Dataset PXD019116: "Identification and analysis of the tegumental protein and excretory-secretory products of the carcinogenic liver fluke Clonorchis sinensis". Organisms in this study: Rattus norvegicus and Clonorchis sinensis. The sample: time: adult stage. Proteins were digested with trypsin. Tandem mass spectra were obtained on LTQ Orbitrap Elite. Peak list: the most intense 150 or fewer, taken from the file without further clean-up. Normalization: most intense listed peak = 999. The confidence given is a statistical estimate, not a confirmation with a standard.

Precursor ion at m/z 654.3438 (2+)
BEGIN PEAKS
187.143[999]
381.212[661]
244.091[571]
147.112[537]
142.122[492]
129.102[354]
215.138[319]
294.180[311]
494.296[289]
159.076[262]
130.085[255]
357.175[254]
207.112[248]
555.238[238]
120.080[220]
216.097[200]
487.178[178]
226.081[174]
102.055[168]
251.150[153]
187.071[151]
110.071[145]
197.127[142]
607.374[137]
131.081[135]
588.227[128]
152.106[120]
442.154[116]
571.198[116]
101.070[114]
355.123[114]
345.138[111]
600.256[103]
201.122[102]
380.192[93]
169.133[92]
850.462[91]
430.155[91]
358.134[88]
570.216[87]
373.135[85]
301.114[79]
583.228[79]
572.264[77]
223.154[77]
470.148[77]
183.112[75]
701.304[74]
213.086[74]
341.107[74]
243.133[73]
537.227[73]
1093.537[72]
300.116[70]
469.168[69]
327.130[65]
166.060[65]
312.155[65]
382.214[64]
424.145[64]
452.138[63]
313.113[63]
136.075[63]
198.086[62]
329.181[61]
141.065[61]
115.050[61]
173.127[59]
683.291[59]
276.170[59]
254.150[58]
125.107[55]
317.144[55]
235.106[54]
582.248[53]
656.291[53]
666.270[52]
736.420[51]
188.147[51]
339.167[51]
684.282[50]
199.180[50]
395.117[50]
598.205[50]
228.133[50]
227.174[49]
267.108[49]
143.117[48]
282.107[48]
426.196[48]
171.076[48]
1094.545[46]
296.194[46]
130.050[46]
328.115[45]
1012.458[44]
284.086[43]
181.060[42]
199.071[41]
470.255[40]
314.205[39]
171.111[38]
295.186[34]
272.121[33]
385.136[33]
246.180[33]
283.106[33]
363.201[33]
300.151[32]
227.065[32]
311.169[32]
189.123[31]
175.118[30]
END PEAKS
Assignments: 102.055 -> imm. E, 120.080 -> imm. F, 129.102 -> y1-H2O, 130.085 -> y1-NH3, 147.112 -> y1, 187.143 -> a2, 188.147 -> a2 iso1, 197.127 -> b2-H2O, 198.086 -> internal-TGG-H2O, 215.138 -> b2, 216.097 -> internal-TGG, 226.081 -> internal-GGE-H2O, 244.091 -> internal-GGE, 254.150 -> b3-H2O, 276.170 -> y2-H2O, 294.180 -> y2, 295.186 -> y2 iso1, 296.194 -> internal-LIS-H2O, 301.114 -> internal-GEN, 311.169 -> b4-H2O, 314.205 -> internal-LIS, 329.181 -> b4, 339.167 -> internal-NEL-H2O, 345.138 -> internal-TGGE, 355.123 -> internal-ENE-H2O, 357.175 -> internal-NEL, 358.134 -> internal-GGEN, 363.201 -> y3-H2O, 373.135 -> internal-ENE, 381.212 -> y3, 382.214 -> y3 iso1, 430.155 -> internal-GENE, 470.255 -> internal-NELI, 494.296 -> y4, 555.238 -> b6-NH3, 572.264 -> b6, 607.374 -> y5, 683.291 -> b7-H2O, 684.282 -> b7-NH3, 701.304 -> b7, 736.420 -> y6, 850.462 -> y7, 1093.537 -> y10, 1094.545 -> y10 iso1
Leading candidate: ITGGENELISFK [secure]
Modified residues: none
Molecular formula: C58H94N14O20
Calculated mass: 1306.6769 Da
Error: -2.9 ppm
Explained intensity: 58%
Stretches of unproven order: I1-T2